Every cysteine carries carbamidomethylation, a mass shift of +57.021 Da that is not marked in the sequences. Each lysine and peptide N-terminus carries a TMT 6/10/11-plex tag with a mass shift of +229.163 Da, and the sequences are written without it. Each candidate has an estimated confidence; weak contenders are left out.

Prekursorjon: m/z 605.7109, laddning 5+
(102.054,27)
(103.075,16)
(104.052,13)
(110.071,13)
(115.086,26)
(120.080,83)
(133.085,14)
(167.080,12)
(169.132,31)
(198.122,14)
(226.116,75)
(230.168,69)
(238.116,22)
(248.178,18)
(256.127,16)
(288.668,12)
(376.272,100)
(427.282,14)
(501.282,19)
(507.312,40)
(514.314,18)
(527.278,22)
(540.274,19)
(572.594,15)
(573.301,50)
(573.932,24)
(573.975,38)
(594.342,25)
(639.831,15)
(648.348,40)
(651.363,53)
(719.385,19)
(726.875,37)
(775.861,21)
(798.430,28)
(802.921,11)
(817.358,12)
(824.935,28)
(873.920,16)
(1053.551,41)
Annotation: 376.272 y1; 507.312 y2; 594.342 y3; 651.363 y4; 798.430 y5; 1053.551 y8; 527.278 y8++; 639.831 y10++; 817.358 b5; 775.861 b9++; 873.920 b11++; 288.668 y3-H2O++; 501.282 b3-H3PO4; 648.348 b4-H3PO4; 719.385 b5-H3PO4; 726.875 b9-H3PO4++; 824.935 b11-H3PO4++; 198.122 internal PQ-CO; 226.116 internal PQ; 238.116 internal PSA-H2O; 256.127 internal PSA; 102.054 imm(E); 104.052 imm(M); 120.080 imm(F); 230.168 cleaved tag
ID: TTS(ph)FAESCKPVPQPSAFGSMK
Estimated confidence: low, 55%
Also possible: TT(ph)SFAESCKPVPQPSAFGSMK [very low, 25%]; T(ph)TSFAESCKPVPQPSAFGSMK [very low, 15%]
Same sequence; the site is what is uncertain.
Taxon: Danio rerio; Neutral mass: 3023.518 Da

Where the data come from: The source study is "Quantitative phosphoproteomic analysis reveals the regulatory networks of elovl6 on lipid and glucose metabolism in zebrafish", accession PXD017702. Sample source (organism): Danio rerio. Experimental condition: material: liver; extract: IMAC phosphopeptide enrichment; tmt mix: wild type and elovl6 knockout livers. Protein digestion was performed with trypsin. Which instrument and fragmentation? Q Exactive Plus and HCD.